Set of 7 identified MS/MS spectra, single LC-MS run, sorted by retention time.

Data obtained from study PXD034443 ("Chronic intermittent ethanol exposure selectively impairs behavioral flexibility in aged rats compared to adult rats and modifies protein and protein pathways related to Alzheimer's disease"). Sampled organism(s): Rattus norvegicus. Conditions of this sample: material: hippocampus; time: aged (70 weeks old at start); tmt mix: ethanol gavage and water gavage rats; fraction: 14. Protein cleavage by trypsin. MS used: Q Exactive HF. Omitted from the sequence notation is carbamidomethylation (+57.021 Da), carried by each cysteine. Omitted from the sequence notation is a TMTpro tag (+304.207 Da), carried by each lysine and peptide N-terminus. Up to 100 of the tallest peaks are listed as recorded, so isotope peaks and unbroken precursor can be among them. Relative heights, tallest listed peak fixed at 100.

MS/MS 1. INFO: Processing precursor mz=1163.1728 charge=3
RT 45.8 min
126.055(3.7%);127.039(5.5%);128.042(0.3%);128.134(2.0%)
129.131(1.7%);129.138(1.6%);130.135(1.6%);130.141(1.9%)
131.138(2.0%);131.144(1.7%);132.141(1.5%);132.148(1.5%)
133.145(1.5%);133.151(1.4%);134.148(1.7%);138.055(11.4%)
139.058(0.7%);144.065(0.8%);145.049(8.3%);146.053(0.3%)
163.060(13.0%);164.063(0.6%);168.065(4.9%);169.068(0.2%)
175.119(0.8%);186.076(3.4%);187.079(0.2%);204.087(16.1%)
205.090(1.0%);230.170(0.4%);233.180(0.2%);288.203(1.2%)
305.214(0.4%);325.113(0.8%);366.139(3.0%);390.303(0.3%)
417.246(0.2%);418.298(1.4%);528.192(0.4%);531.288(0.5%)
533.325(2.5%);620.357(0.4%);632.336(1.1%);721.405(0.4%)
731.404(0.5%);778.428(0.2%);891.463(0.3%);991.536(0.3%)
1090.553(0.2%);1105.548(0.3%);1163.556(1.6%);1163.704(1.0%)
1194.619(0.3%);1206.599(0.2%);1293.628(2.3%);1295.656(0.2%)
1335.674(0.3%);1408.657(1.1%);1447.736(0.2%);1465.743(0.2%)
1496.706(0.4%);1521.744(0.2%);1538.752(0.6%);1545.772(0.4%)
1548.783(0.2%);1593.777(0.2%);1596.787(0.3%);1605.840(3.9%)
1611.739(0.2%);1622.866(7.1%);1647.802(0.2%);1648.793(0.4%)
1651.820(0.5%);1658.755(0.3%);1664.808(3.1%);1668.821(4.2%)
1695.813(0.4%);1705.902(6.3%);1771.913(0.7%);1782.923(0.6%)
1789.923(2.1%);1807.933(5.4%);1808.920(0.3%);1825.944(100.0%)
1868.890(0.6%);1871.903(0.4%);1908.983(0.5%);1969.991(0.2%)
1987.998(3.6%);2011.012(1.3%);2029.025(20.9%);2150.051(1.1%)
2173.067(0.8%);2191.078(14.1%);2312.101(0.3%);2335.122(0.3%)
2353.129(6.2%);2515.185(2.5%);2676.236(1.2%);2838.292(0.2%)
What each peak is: 288.203 (y2+); 632.336 (y5+); 418.298 (b1+); 533.325 (b2+); 138.055 (HexNAc fragment); 168.065 (HexNAc-2H2O); 186.076 (HexNAc-H2O); 204.087 (HexNAc); 366.139 (HexHexNAc); 1622.866 (Y0+); 1825.944 (Y1+); 2029.025 (Y2+); 2191.078 (Y3+); 2353.129 (Y4+); 2515.185 (Y5+); 305.214 (tag ion); 128.134 (reporter ion); 129.131 (reporter ion); 129.138 (reporter ion); 130.135 (reporter ion); 130.141 (reporter ion); 131.138 (reporter ion); 131.144 (reporter ion); 132.141 (reporter ion); 132.148 (reporter ion); 133.145 (reporter ion); 133.151 (reporter ion); 134.148 (reporter ion); 139.058 (HexNAc fragment iso1); 169.068 (HexNAc-2H2O iso1); 187.079 (HexNAc-H2O iso1); 205.090 (HexNAc iso1)
Rank 1: IDSTGN(+1864.63)VTNELR
How sure: 90%
Lower-ranked matches: none in contention
Mods: an N-glycan of composition HexNAc2Hex9 on N6; Theoretical neutral mass: 3486.4938 Da; Order not shown by the fragments: S3-V7, T8-E10, L11-R12

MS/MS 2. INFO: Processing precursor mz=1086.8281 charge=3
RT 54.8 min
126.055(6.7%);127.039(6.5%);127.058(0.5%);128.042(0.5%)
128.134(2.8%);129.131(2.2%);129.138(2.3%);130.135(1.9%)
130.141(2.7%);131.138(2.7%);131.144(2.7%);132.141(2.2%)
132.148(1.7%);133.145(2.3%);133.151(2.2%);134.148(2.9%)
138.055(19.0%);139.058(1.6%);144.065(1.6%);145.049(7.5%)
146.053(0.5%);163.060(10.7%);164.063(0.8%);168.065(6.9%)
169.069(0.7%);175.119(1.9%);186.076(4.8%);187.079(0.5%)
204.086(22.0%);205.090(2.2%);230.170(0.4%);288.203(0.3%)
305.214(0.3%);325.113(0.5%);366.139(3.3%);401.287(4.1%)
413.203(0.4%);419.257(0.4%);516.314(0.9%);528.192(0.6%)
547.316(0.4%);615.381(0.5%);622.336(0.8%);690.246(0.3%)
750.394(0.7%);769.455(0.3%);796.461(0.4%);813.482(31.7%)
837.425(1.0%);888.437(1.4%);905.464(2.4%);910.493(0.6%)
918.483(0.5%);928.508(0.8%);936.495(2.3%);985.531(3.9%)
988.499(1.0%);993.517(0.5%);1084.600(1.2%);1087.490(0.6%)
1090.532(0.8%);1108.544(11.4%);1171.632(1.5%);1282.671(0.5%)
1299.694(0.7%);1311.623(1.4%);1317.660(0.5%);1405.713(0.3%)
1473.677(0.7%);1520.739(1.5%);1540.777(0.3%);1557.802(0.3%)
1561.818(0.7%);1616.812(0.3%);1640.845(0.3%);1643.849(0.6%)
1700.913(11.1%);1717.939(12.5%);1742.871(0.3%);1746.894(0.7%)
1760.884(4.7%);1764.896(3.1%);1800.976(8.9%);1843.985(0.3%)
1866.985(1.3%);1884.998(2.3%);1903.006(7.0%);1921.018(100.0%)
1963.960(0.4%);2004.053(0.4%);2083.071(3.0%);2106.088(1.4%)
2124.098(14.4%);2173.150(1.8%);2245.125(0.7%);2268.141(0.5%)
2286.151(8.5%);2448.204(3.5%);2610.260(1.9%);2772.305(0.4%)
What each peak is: 175.119 (y1+); 401.287 (y3+); 813.482 (y7+); 985.531 (y9+); 1084.600 (y10+); 1171.632 (y11+); 905.464 (b6+); 888.437 (b6-NH3+); 138.055 (HexNAc fragment); 144.065 (HexNAc fragment); 168.065 (HexNAc-2H2O); 186.076 (HexNAc-H2O); 204.086 (HexNAc); 366.139 (HexHexNAc); 1717.939 (Y0+); 1921.018 (Y1+); 2124.098 (Y2+); 2286.151 (Y3+); 2448.204 (Y4+); 2610.260 (Y5+); 413.203 (internal DPTV); 305.214 (tag ion); 128.134 (reporter ion); 129.131 (reporter ion); 129.138 (reporter ion); 130.135 (reporter ion); 130.141 (reporter ion); 131.138 (reporter ion); 131.144 (reporter ion); 132.141 (reporter ion); 132.148 (reporter ion); 133.145 (reporter ion); 133.151 (reporter ion); 134.148 (reporter ion); 139.058 (HexNAc fragment iso1); 169.069 (HexNAc-2H2O iso1); 187.079 (HexNAc-H2O iso1); 205.090 (HexNAc iso1)
Rank 1: N(+1540.53)QSVGDPTVDLIR
How sure: 90%
Lower-ranked matches: none in contention
Mods: an N-glycan of composition HexNAc2Hex7 on N1; Theoretical neutral mass: 3257.4616 Da; Order not shown by the fragments: N1-Q2, G5-D6, P7-D10

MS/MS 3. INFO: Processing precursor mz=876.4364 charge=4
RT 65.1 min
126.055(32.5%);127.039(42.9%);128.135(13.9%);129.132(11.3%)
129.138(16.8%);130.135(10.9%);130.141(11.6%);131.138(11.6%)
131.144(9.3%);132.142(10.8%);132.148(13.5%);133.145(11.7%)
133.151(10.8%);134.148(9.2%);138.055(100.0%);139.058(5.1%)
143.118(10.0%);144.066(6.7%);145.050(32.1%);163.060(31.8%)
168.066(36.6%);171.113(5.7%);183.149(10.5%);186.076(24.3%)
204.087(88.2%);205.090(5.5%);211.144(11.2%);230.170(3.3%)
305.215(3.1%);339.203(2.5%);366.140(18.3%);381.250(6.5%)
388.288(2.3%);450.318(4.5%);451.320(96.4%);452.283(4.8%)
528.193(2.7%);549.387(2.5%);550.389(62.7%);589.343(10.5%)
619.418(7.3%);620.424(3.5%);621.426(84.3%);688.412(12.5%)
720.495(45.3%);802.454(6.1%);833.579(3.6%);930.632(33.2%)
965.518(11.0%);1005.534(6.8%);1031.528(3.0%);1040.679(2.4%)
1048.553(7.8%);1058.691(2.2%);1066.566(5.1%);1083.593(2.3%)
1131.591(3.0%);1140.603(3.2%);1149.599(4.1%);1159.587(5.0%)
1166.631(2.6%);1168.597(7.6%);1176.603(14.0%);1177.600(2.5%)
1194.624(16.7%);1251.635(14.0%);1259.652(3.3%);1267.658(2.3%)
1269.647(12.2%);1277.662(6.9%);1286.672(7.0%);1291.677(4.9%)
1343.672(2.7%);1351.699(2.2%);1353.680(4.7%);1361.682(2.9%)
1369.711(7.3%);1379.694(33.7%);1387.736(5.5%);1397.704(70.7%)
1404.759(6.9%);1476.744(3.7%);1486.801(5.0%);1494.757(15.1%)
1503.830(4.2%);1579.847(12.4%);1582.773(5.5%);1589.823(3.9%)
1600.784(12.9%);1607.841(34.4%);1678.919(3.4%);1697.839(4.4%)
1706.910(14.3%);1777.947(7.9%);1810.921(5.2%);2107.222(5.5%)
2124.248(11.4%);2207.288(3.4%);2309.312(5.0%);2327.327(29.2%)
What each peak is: 451.320 (y1+); 550.389 (y2+); 621.426 (y3+); 720.495 (y4+); 833.579 (y5+); 930.632 (y6+); 1058.691 (y7+); 452.283 (b1+); 589.343 (b2+); 688.412 (b3+); 802.454 (b4+); 965.518 (b5+); 1066.566 (b6+); 1194.624 (b7+); 1291.677 (b8+); 1404.759 (b9+); 1503.830 (b10+); 1048.553 (b6-H2O+); 1176.603 (b7-H2O+); 1387.736 (b9-NH3+); 1486.801 (b10-NH3+); 1166.631 (a7+); 138.055 (HexNAc fragment); 144.066 (HexNAc fragment); 168.066 (HexNAc-2H2O); 186.076 (HexNAc-H2O); 204.087 (HexNAc); 366.140 (HexHexNAc); 528.193 (Hex2HexNAc); 2124.248 (Y0+); 2327.327 (Y1+); 143.118 (internal VA-CO); 171.113 (internal VA); 183.149 (internal PL-CO); 211.144 (internal PL); 339.203 (internal QPL); 381.250 (internal PLVA); 305.215 (tag ion); 128.135 (reporter ion); 129.132 (reporter ion); 129.138 (reporter ion); 130.135 (reporter ion); 130.141 (reporter ion); 131.138 (reporter ion); 131.144 (reporter ion); 132.142 (reporter ion); 132.148 (reporter ion); 133.145 (reporter ion); 133.151 (reporter ion); 134.148 (reporter ion); 139.058 (HexNAc fragment iso1); 205.090 (HexNAc iso1); 1177.600 (b7-H2O+ iso1)
Rank 1: FHVN(+1378.48)YTQPLVAVK
How sure: 90%
Lower-ranked matches: none in contention
Mods: an N-glycan of composition HexNAc2Hex6 on N4; Theoretical neutral mass: 3501.7145 Da; Order not shown by the fragments: none

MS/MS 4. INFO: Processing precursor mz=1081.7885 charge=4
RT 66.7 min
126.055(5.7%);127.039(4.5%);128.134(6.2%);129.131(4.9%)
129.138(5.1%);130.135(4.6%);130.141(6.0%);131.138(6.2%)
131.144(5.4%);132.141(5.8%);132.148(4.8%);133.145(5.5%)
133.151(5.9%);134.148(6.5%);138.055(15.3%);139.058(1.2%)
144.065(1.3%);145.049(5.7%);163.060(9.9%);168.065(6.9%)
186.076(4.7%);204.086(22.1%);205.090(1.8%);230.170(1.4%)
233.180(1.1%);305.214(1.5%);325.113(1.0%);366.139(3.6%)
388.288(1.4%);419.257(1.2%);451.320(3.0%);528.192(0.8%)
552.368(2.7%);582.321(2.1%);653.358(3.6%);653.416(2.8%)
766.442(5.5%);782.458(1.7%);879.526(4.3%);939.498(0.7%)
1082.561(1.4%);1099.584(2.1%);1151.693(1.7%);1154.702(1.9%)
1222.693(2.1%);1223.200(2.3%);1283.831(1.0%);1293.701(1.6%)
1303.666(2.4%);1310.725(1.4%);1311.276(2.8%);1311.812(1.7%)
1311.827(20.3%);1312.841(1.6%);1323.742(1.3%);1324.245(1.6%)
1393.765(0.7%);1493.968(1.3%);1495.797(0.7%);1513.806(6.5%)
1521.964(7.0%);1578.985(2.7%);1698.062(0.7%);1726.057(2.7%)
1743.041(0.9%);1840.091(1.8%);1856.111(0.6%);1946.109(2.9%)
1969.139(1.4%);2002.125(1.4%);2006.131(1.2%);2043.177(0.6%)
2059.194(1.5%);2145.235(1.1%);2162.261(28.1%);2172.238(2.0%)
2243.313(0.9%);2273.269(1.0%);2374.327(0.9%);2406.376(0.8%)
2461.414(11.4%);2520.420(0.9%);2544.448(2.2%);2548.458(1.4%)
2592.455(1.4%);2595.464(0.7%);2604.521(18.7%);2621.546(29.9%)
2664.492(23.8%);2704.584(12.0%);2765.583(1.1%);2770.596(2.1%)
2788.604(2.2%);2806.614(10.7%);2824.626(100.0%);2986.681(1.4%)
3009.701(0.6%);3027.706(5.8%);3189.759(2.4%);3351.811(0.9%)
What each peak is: 451.320 (y1+); 552.368 (y2+); 653.416 (y3+); 782.458 (y4+); 1310.725 (y9+); 419.257 (b1+); 582.321 (b2+); 653.358 (b3+); 766.442 (b4+); 879.526 (b5+); 1311.827 (b6+); 1521.964 (b8+); 1578.985 (b9+); 1726.057 (b10+); 1840.091 (b11+); 1969.139 (b12+); 1293.701 (y9-NH3+); 1283.831 (a6+); 1493.968 (a8+); 1698.062 (a10+); 138.055 (HexNAc fragment); 144.065 (HexNAc fragment); 168.065 (HexNAc-2H2O); 186.076 (HexNAc-H2O); 204.086 (HexNAc); 366.139 (HexHexNAc); 1311.276 (Y0++); 2621.546 (Y0+); 2824.626 (Y1+); 3027.706 (Y2+); 3189.759 (Y3+); 305.214 (tag ion); 128.134 (reporter ion); 129.131 (reporter ion); 129.138 (reporter ion); 130.135 (reporter ion); 130.141 (reporter ion); 131.138 (reporter ion); 131.144 (reporter ion); 132.141 (reporter ion); 132.148 (reporter ion); 133.145 (reporter ion); 133.151 (reporter ion); 134.148 (reporter ion); 139.058 (HexNAc fragment iso1); 205.090 (HexNAc iso1); 1312.841 (b6+ iso1)
Rank 1: NYAIIKPIGFN(+1702.58)ETTK
How sure: 90%
Lower-ranked matches: none in contention
Mods: an N-glycan of composition HexNAc2Hex8 on N11; Theoretical neutral mass: 4323.1223 Da; Order not shown by the fragments: P7-I8

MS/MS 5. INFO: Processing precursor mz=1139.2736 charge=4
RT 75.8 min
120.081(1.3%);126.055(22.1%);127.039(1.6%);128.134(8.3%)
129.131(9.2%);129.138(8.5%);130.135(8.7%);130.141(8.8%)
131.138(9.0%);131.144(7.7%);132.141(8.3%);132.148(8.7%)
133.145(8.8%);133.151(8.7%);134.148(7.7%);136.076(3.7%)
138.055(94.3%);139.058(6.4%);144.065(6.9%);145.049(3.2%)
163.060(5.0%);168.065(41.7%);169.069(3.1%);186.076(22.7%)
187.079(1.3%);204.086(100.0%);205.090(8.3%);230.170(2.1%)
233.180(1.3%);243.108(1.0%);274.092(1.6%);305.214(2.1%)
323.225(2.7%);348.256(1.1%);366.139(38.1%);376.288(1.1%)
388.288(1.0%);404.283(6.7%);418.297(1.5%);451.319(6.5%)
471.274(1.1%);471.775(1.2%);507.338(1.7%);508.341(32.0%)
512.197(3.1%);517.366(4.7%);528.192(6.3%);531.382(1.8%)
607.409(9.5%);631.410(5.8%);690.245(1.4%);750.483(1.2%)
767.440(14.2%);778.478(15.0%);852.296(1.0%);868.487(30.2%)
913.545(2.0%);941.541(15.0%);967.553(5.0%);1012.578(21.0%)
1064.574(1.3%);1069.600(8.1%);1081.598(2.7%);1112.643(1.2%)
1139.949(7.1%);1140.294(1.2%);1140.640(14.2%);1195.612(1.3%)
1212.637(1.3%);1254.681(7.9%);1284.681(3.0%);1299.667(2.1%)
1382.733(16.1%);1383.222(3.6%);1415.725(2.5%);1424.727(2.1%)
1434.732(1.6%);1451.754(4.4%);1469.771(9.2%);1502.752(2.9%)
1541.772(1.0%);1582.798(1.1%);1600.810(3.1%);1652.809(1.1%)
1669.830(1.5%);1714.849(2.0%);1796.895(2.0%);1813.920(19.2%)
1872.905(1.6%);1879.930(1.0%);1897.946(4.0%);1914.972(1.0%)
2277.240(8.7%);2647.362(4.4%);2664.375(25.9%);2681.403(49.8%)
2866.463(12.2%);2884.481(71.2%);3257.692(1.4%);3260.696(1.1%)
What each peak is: 451.319 (y1+); 508.341 (y2+); 607.409 (y3+); 767.440 (y4+); 868.487 (y5+); 967.553 (y6+); 1081.598 (y7+); 1212.637 (y8+); 1299.667 (y9+); 1669.830 (y13+); 404.283 (b1+); 517.366 (b2+); 631.410 (b3+); 778.478 (b4+); 941.541 (b5+); 1012.578 (b6+); 1069.600 (b7+); 1254.681 (b9+); 1382.733 (b10+); 1469.771 (b11+); 1600.810 (b12+); 1714.849 (b13+); 1813.920 (b14+); 1064.574 (y7-NH3+); 1195.612 (y8-NH3+); 1652.809 (y13-NH3+); 1451.754 (b11-H2O+); 1582.798 (b12-H2O+); 1796.895 (b14-NH3+); 1897.946 (b15-NH3+); 376.288 (a1+); 750.483 (a4+); 913.545 (a5+); 138.055 (HexNAc fragment); 144.065 (HexNAc fragment); 168.065 (HexNAc-2H2O); 186.076 (HexNAc-H2O); 204.086 (HexNAc); 274.092 (NeuAc-H2O); 366.139 (HexHexNAc); 528.192 (Hex2HexNAc); 2681.403 (Y0+); 2884.481 (Y1+); 243.108 (internal NQ); 120.081 (imm. F); 136.076 (imm. Y); 305.214 (tag ion); 128.134 (reporter ion); 129.131 (reporter ion); 129.138 (reporter ion); 130.135 (reporter ion); 130.141 (reporter ion); 131.138 (reporter ion); 131.144 (reporter ion); 132.141 (reporter ion); 132.148 (reporter ion); 133.145 (reporter ion); 133.151 (reporter ion); 134.148 (reporter ion); 139.058 (HexNAc fragment iso1); 169.069 (HexNAc-2H2O iso1); 187.079 (HexNAc-H2O iso1); 205.090 (HexNAc iso1)
Rank 1: VINFYAGANQSMNVTCVGK carrying about 1873 Da of N-glycan of unsettled composition
How sure: 90%
Lower-ranked matches: none in contention

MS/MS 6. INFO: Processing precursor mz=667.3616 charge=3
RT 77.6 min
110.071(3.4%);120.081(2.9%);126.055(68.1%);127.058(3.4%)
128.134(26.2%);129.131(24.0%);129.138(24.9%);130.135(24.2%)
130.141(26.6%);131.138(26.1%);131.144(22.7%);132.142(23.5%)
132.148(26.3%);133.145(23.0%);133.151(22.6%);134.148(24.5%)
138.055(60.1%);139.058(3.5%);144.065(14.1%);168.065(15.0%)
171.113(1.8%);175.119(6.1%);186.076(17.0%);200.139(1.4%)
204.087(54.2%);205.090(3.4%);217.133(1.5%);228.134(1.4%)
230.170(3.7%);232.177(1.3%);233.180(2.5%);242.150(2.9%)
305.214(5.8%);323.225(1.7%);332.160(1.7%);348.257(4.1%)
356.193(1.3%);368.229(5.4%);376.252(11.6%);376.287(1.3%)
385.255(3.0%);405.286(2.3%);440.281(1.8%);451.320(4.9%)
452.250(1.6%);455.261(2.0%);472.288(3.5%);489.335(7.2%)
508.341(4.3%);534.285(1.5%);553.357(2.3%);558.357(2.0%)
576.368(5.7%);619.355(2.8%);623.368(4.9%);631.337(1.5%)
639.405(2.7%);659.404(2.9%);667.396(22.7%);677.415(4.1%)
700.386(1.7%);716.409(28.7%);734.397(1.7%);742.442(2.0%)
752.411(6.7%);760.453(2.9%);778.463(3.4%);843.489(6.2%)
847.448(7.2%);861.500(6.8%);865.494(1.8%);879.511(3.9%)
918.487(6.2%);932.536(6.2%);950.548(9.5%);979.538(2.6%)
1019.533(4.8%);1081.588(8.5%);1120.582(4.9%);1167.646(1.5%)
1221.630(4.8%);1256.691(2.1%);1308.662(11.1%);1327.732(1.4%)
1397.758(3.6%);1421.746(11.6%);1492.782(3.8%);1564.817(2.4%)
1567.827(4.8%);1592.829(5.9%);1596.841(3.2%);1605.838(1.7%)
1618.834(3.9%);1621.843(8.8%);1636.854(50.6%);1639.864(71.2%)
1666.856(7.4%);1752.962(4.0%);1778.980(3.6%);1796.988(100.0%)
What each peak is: 175.119 (y1+); 385.255 (y3+); 472.288 (y4+); 619.355 (y5+); 716.409 (y6+); 847.448 (y7+); 918.487 (y8+); 1019.533 (y9+); 1120.582 (y10+); 1221.630 (y11+); 1308.662 (y12+); 1421.746 (y13+); 376.252 (b1+); 489.335 (b2+); 576.368 (b3+); 677.415 (b4+); 778.463 (b5+); 879.511 (b6+); 950.548 (b7+); 1081.588 (b8+); 368.229 (y3-NH3+); 455.261 (y4-NH3+); 228.134 (y4-NH3++); 558.357 (b3-H2O+); 659.404 (b4-H2O+); 760.453 (b5-H2O+); 861.500 (b6-H2O+); 932.536 (b7-H2O+); 348.257 (a1+); 138.055 (HexNAc fragment); 144.065 (HexNAc fragment); 168.065 (HexNAc-2H2O); 186.076 (HexNAc-H2O); 204.087 (HexNAc); 1796.988 (Y0+); 332.160 (internal PFS); 120.081 (imm. F); 305.214 (tag ion); 128.134 (reporter ion); 129.131 (reporter ion); 129.138 (reporter ion); 130.135 (reporter ion); 130.141 (reporter ion); 131.138 (reporter ion); 131.144 (reporter ion); 132.142 (reporter ion); 132.148 (reporter ion); 133.145 (reporter ion); 133.151 (reporter ion); 134.148 (reporter ion); 139.058 (HexNAc fragment iso1); 205.090 (HexNAc iso1)
Rank 1: ALSTTTAMPFSPLR and O-linked sugar of composition HexNAc1 (+203.079 Da), position not fixed by the fragments
How sure: 90%
Lower-ranked matches: none in contention

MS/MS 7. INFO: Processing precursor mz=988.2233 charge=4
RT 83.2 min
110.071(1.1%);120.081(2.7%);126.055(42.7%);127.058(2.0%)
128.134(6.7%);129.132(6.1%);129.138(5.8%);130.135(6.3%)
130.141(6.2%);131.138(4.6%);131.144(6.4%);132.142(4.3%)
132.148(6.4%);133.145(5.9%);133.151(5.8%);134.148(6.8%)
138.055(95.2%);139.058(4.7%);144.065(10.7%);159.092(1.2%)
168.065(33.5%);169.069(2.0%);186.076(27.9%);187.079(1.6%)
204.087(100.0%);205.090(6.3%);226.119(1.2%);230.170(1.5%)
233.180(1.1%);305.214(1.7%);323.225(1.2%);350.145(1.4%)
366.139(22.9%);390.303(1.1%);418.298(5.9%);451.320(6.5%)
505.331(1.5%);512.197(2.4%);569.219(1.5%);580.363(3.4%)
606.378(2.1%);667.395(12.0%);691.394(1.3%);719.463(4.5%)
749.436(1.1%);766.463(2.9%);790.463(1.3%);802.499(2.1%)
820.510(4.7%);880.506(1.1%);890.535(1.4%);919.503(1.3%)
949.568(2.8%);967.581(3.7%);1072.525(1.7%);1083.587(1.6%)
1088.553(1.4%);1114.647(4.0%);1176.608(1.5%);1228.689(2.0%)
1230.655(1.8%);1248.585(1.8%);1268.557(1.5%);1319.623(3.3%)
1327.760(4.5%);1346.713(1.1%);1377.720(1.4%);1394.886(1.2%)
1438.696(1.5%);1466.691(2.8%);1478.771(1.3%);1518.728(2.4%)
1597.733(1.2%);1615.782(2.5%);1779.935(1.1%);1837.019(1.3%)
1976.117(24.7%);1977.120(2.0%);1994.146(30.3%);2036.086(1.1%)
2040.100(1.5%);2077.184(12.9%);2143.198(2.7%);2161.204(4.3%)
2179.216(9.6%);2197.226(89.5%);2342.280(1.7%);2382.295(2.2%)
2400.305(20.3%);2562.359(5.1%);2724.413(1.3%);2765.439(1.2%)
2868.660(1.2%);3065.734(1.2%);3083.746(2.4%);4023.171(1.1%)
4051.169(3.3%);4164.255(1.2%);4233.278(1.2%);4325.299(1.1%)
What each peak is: 451.320 (y1+); 580.363 (y2+); 667.395 (y3+); 766.463 (y4+); 880.506 (y5+); 418.298 (b1+); 505.331 (b2+); 606.378 (b3+); 719.463 (b4+); 820.510 (b5+); 967.581 (b6+); 1114.647 (b7+); 1228.689 (b8+); 1327.760 (b9+); 749.436 (y4-NH3+); 802.499 (b5-H2O+); 949.568 (b6-H2O+); 390.303 (a1+); 138.055 (HexNAc fragment); 144.065 (HexNAc fragment); 168.065 (HexNAc-2H2O); 186.076 (HexNAc-H2O); 204.087 (HexNAc); 366.139 (HexHexNAc); 512.197 (HexHexNAcFuc); 1994.146 (Y0+); 2197.226 (Y1+); 2400.305 (Y2+); 2562.359 (Y3+); 2724.413 (Y4+); 120.081 (imm. F); 305.214 (tag ion); 128.134 (reporter ion); 129.132 (reporter ion); 129.138 (reporter ion); 130.135 (reporter ion); 130.141 (reporter ion); 131.138 (reporter ion); 131.144 (reporter ion); 132.142 (reporter ion); 132.148 (reporter ion); 133.145 (reporter ion); 133.151 (reporter ion); 134.148 (reporter ion); 139.058 (HexNAc fragment iso1); 169.069 (HexNAc-2H2O iso1); 187.079 (HexNAc-H2O iso1); 205.090 (HexNAc iso1)
Rank 1: ISTLTFFNVSEK with an N-glycan of about 1956 Da, composition not settled
How sure: 90%
Lower-ranked matches: none in contention